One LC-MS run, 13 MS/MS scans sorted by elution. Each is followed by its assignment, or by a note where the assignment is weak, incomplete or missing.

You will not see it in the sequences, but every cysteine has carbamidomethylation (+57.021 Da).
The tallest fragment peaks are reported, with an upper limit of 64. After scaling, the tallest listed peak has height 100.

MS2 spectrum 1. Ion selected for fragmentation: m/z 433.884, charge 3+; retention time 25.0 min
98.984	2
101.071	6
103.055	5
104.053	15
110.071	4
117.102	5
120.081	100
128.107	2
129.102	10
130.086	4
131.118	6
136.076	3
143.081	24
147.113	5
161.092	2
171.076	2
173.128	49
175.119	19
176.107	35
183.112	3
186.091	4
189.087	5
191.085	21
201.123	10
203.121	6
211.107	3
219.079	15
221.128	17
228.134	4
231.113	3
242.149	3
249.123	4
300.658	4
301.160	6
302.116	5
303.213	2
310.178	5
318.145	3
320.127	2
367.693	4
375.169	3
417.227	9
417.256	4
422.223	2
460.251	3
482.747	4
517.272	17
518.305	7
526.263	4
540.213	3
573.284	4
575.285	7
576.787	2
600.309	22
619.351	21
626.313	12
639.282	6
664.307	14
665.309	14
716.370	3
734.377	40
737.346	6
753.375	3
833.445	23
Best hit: FTSMVDTTNKR
Certainty: near certain
Competing matches: none found
Molecular formula: C54H90N16O19S
Ions assigned: 104.053 imm M, 120.081 imm F, 161.092 int TS-CO, 171.076 int TS-H2O, 175.119 y1, 189.087 int TS, 191.085 int SM-CO, 219.079 int SM, 221.128 a2, 231.113 b2-H2O, 249.123 b2, 302.116 int TSM-H2O, 303.213 y2, 310.178 y5^2+, 318.145 b3-H2O, 320.127 int TSM, 367.693 y6^2+, 417.227 y7^2+, 417.256 y3, 482.747 y8^2+, 518.305 y4, 526.263 y9^2+, 576.787 y10^2+, 619.351 y5, 716.370 y6-H2O, 734.377 y6, 833.445 y7

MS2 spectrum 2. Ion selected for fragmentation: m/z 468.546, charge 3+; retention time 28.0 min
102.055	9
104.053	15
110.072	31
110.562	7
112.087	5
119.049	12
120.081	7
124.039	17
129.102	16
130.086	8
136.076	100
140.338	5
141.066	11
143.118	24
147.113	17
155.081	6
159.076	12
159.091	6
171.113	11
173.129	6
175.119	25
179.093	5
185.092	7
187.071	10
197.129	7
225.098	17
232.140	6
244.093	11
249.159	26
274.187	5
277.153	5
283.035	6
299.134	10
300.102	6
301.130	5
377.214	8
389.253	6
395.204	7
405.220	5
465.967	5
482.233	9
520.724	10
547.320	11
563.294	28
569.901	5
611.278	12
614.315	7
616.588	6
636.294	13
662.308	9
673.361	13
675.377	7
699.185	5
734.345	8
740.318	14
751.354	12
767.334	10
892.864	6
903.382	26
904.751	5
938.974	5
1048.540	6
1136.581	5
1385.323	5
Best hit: YISHYEESYGR
Certainty: near certain
Competing matches: none found
Molecular formula: C63H86N16O21; Taxon: Sparus aurata
Ions assigned: 102.055 imm E, 110.072 imm H, 112.087 imm R-NH3, 136.076 imm Y, 175.119 y1, 232.140 y2, 249.159 a2, 277.153 b2, 395.204 y3, 482.233 y4, 520.724 y8^2+, 611.278 y5, 740.318 y6, 903.382 y7

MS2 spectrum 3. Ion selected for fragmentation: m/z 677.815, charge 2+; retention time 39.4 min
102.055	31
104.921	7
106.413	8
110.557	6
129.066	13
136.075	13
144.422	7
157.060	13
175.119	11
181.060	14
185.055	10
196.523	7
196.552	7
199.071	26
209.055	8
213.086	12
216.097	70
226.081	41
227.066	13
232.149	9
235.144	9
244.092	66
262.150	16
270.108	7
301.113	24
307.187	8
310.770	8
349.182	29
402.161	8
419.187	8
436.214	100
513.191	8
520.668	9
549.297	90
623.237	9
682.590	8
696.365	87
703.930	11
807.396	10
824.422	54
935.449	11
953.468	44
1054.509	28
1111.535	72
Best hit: NEGTEQFISSSR
Certainty: near certain
Competing matches: none found
Molecular formula: C55H87N17O23
Ions assigned: 102.055 imm E, 175.119 y1, 216.097 a2, 226.081 b2-H2O, 227.066 b2-NH3, 244.092 b2, 262.150 y2, 301.113 b3, 349.182 y3, 402.161 b4, 419.187 y4-NH3, 436.214 y4, 513.191 b5-H2O, 549.297 y5, 696.365 y6, 807.396 y7-NH3, 824.422 y7, 935.449 y8-H2O, 953.468 y8, 1054.509 y9, 1111.535 y10

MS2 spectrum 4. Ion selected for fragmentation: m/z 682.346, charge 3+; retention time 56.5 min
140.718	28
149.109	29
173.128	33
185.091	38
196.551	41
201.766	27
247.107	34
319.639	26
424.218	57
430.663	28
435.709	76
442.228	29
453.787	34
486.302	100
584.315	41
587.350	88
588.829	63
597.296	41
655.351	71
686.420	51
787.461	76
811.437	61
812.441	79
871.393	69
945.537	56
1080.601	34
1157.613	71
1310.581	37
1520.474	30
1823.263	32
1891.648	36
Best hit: QYEVRPDPDGTTVTPITR
Certainty: very likely
Competing matches: none found
Molecular formula: C88H141N25O31; Taxon: Sparus aurata
Ions assigned: 435.709 b7-H2O^2+, 486.302 y4, 587.350 y5, 686.420 y6, 787.461 y7, 871.393 b7-NH3, 945.537 y9, 1157.613 y11

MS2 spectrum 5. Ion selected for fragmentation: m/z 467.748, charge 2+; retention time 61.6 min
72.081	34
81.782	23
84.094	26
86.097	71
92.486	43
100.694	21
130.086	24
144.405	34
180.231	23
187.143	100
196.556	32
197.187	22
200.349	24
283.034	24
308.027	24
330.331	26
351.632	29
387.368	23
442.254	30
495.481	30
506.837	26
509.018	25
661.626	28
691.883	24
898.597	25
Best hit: no reliable match

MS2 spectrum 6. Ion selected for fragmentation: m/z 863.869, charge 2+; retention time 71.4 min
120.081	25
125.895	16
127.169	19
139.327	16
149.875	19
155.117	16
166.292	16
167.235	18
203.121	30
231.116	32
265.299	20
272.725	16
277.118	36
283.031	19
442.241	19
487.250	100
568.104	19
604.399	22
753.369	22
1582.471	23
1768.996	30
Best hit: VMFEMSEEGAEPQDK
Certainty: toss-up
Competing matches: none found
Ions assigned: 120.081 imm F, 203.121 a2, 231.116 b2, 487.250 y4

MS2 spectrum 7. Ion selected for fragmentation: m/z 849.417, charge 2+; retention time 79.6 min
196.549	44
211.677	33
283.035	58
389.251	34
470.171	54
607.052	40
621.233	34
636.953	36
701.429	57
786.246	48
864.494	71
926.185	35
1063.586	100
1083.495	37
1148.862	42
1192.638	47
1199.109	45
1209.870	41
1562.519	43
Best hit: EQM(ox)TEQAYVNVLTR
Certainty: very likely
Competing matches: none found
Molecular formula: C71H116N20O26S; Taxon: Sparus aurata
Ions assigned: 389.251 y3, 701.429 y6, 864.494 y7, 1063.586 y9, 1192.638 y10

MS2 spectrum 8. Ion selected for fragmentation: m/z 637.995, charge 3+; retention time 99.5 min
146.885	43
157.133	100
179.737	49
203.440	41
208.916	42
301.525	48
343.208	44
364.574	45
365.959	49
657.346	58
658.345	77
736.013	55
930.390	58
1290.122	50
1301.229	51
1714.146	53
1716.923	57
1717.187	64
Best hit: FTDVGHDSALVIWQAPR
Certainty: toss-up
Competing matches: none found
Ions assigned: 343.208 y3, 657.346 y5, 930.390 b9

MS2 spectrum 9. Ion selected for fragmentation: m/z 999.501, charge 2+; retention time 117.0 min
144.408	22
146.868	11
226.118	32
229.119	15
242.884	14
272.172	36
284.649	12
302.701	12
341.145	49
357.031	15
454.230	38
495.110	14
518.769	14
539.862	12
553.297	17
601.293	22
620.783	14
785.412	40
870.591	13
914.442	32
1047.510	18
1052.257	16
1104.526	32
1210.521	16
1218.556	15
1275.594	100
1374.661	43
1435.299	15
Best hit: VAPGADLVGNGFDALAEEPR
Certainty: very likely
Competing matches: none found
Molecular formula: C87H136N24O30; Taxon: Sparus aurata
Ions assigned: 226.118 int APG, 229.119 int DL, 272.172 y2, 341.145 int PGAD, 454.230 int PGADL, 553.297 int PGADLV, 601.293 y5, 785.412 y7, 914.442 y18^2+, 1047.510 y9, 1104.526 y10, 1218.556 y11, 1275.594 y12, 1374.661 y13

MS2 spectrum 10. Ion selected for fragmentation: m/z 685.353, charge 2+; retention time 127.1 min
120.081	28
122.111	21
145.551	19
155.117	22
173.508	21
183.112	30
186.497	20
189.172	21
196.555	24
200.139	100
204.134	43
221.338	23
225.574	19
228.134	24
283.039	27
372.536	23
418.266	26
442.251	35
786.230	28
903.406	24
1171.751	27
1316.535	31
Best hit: NLDFDTFVTIGK
Certainty: very likely
Competing matches: none found
Molecular formula: C63H96N14O20
Ions assigned: 120.081 imm F, 200.139 a2, 204.134 y2, 228.134 b2, 418.266 y4

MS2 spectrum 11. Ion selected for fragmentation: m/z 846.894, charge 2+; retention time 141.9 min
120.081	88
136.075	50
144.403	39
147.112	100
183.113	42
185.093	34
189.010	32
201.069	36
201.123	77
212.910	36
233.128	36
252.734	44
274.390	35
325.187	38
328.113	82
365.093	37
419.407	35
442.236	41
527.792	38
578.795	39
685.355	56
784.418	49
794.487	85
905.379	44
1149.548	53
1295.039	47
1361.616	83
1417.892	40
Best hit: LSMPDDSYVLDYFK
Certainty: very likely
Competing matches: none found
Molecular formula: C78H113N15O25S; Taxon: Sparus aurata
Ions assigned: 120.081 imm F, 136.075 imm Y, 147.112 y1, 183.113 b2-H2O, 201.123 b2, 328.113 int PDD, 685.355 y5, 784.418 y6, 1149.548 y9, 1361.616 y11

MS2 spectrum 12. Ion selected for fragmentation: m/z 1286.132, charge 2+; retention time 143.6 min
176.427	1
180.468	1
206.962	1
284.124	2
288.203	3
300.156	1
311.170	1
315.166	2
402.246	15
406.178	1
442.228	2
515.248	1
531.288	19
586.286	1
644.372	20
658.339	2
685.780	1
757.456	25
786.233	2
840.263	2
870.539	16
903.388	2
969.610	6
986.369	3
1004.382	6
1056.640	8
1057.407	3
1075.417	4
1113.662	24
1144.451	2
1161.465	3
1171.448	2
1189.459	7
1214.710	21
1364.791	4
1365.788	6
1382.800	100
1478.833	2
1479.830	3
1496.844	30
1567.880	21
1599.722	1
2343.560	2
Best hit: no peptide assigned

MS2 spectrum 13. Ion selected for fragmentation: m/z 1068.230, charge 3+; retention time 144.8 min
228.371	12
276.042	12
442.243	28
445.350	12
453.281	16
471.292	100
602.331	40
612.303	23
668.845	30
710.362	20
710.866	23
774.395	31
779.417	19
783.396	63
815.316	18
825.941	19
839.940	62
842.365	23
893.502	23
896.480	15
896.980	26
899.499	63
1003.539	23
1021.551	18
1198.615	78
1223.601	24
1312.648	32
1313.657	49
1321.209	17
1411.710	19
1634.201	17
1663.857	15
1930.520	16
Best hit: RDGIHSLLESDLTQLLVNPSDPTVMPLNK
Certainty: very likely
Competing matches: none found
Molecular formula: C139H232N38O46S; Taxon: Sparus aurata
Ions assigned: 442.243 b4, 453.281 y4-H2O, 471.292 y4, 602.331 y5, 612.303 b11^2+, 668.845 b12^2+, 710.362 b13-H2O^2+, 710.866 b13-H2O^2+ isotope, 774.395 b14-H2O^2+, 779.417 b7, 783.396 b14^2+, 839.940 b15^2+, 896.480 b16^2+, 896.980 b16^2+ isotope, 899.499 y8, 1003.539 b9-H2O, 1021.551 b9, 1198.615 y11, 1223.601 b11, 1312.648 y12, 1313.657 y12 isotope, 1411.710 y13

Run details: Species of origin: Sparus aurata. Proteolysis: trypsin. Mass spectrometer used: Q Exactive.